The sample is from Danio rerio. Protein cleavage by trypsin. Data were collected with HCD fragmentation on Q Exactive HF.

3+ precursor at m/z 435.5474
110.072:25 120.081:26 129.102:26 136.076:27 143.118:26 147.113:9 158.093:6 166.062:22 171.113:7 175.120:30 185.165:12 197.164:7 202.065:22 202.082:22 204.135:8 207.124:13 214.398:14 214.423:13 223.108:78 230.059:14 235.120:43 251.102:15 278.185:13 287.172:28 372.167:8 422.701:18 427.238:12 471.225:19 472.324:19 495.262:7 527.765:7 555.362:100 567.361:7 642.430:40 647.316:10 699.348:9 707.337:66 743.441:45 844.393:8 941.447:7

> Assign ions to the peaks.
223.108 a2, 707.337 y6, 136.076 imm(Y), 129.102 y1-H2O, 120.081 imm(F), 110.072 imm(H), 471.225 y8^2+, 422.701 y7^2+, 251.102 b2, 147.113 y1, 844.393 y7, 495.262 y4, 527.765 y9^2+, 941.447 y8

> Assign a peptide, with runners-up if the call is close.
1) SYIPHPDFNSK, confident

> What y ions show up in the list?
y1, y4, y6, y7, y8 and y9.

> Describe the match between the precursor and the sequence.
The theoretical m/z is 435.5472, which gives an error of +0.5 ppm.